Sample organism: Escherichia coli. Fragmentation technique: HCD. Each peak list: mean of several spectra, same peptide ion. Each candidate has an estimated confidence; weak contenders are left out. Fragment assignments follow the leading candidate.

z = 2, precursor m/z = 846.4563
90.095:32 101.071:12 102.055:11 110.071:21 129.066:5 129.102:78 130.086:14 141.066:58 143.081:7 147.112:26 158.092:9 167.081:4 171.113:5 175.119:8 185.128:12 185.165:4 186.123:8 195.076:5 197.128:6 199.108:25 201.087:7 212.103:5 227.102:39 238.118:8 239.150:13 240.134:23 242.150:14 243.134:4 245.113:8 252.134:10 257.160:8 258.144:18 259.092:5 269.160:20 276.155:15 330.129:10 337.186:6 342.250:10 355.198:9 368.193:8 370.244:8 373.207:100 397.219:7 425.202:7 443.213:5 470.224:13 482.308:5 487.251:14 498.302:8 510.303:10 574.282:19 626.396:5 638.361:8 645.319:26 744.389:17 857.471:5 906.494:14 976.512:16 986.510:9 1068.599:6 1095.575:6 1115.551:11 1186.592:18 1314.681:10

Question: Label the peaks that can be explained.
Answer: 147.112 y1 +K | 276.155 y2 +E | 373.207 y3 +P | 487.251 y4 +N | 574.282 y5 +S | 645.319 y6 +A | 744.389 y7 +V | 857.471 y8 +I | 986.510 y9 +E | 1115.551 y10 +E | 1186.592 y11 +A | 129.066 b2 +GA | 242.150 b3 +I | 129.102 y1-H2O | 130.086 y1-NH3 | 258.144 y2-H2O | 355.198 y3-H2O | 470.224 y4-NH3 | 101.071 a2 | 330.129 int(AEE) | 443.213 int(AEEI) | 102.055 imm. E

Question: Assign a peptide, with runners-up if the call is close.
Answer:
  GAIQK(+8.01)AEEIVASNPEK: 99%